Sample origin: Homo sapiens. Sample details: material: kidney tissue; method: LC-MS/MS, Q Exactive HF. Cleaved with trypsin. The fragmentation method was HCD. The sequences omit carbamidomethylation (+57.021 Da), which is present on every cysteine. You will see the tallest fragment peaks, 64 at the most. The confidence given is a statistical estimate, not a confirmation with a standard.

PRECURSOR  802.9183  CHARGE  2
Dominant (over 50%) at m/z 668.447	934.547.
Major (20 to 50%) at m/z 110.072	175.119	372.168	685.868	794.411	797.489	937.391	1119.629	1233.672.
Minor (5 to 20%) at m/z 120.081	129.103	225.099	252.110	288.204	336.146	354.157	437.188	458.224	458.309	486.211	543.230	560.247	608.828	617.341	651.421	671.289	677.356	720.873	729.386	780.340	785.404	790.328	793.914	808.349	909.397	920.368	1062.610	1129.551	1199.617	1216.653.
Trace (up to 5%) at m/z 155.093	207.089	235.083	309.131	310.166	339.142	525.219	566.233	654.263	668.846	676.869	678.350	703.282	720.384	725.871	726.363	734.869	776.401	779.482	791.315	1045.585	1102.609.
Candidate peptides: {"FSHNGQHEPLGLLR": 0.99}
Formula: C71H109N23O20 | Calculated mass: 1603.8219 Da | Bonds covered: 11 of 13 | Protein match: B box and SPRY domain-containing protein (BSPRY, Q5W0U4) | Neutral mass: 1603.822 Da
Ions assigned:
175.12: y1
288.20: y2
458.31: y4
668.45: y6
797.49: y7
934.55: y8
1062.61: y9
1119.63: y10
1233.67: y11
617.34: y11(2+)
685.87: y12(2+)
729.39: y13(2+)
372.17: b3
486.21: b4
543.23: b5
671.29: b6
808.35: b7
937.39: b8
651.42: y6-NH3
779.48: y7-H2O
1045.59: y9-NH3
1102.61: y10-NH3
1216.65: y11-NH3
608.83: y11-NH3(2+)
676.87: y12-H2O(2+)
677.36: y12-NH3(2+)
720.38: y13-H2O(2+)
720.87: y13-NH3(2+)
354.16: b3-H2O
525.22: b5-H2O
654.26: b6-NH3
920.37: b8-NH3
909.40: a8
793.91: parent-H2O(2+)
794.41: parent-NH3(2+)
207.09: internal-SH-H2O
225.10: internal-SH
252.11: internal-HN
309.13: internal-HNG
339.14: internal-SHN
437.19: internal-HNGQ
110.07: imm H
120.08: imm F